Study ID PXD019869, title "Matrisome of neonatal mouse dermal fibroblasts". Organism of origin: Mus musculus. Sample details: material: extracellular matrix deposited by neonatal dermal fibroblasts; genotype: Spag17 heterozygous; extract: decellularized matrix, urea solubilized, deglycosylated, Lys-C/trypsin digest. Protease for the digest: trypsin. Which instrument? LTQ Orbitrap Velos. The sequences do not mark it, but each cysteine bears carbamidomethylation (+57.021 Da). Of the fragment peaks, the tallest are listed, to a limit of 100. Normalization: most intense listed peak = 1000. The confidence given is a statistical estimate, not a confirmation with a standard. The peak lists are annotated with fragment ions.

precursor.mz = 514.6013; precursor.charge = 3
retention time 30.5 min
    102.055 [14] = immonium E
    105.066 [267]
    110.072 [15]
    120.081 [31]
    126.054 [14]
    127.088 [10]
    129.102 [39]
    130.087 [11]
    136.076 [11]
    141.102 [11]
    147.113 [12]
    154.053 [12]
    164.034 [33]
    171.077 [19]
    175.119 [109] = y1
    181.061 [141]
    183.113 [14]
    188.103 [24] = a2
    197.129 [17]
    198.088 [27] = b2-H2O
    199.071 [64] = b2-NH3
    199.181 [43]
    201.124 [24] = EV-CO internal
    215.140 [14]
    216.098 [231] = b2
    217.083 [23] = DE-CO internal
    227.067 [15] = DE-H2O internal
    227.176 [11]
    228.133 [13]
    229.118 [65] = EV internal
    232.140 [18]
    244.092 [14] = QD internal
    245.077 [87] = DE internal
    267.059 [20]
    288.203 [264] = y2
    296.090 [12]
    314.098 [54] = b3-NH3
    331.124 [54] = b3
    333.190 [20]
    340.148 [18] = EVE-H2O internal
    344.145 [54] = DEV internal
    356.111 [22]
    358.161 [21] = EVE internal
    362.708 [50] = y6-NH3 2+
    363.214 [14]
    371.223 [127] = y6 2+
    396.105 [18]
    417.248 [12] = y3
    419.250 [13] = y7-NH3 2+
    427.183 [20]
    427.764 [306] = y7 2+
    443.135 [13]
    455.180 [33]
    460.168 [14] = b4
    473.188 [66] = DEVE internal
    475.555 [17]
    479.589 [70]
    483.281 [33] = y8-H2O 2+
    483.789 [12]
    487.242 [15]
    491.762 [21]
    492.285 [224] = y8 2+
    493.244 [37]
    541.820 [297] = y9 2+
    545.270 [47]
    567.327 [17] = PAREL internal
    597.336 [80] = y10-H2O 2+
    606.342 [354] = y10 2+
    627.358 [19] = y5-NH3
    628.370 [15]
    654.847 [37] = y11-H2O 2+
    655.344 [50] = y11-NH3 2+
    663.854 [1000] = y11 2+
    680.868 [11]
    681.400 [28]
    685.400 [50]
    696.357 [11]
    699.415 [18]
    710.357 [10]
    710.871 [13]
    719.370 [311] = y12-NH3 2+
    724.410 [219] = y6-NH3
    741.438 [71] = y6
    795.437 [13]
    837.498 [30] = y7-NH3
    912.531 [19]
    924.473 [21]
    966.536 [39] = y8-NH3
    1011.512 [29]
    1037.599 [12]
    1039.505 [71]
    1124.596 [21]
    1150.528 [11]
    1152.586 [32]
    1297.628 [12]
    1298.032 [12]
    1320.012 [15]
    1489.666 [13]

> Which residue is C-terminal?
Arginine [R].

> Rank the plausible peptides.
SQDEVEIPARELR
Reliability: 0.99

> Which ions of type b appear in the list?
b2, b3 and b4.

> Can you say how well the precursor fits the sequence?
m/z (calc) = 514.6021; error = -1.6 ppm.

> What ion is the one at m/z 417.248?
For m/z 417.248, the assignment is y3: the last 3 residues (ELR), charge 1+.